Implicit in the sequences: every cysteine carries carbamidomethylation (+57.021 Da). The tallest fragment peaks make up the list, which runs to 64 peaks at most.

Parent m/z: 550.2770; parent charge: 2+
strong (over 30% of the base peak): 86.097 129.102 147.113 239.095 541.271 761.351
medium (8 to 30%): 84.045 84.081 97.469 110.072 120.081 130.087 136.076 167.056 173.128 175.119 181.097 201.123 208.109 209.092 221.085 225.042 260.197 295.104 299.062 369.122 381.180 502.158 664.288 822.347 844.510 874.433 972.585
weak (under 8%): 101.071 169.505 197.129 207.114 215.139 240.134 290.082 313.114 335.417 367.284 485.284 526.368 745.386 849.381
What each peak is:
84.05  imm. E-H2O
84.08  imm. K-NH3
86.10  imm. L/I
101.07  a1
129.10  y1-H2O
130.09  y1-NH3
147.11  y1
208.11  b2-H2O
209.09  b2-NH3
260.20  y2
290.08  internal CE
381.18  y6(2+)
502.16  internal PDCE
541.27  parent-H2O(2+)
761.35  y6
822.35  b7-H2O
874.43  y7
Likeliest peptide: QPIPDCEIK [99%]
Modified residues: only the fixed ones
Formula: C47H78N12O16S
Error: +1.4 ppm
Share of listed intensity explained: 54%
Bond coverage: 4 of 8
Protein: Protein smoothened (SMO, Q99835)
Organism: Homo sapiens
Precursor neutral mass: 1098.539 Da
Stretches of unproven order: Q1-P2, P4-E7

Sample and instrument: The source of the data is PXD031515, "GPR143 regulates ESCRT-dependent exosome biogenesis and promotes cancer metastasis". Sample origin: Homo sapiens. Note that the instrument was Q Exactive.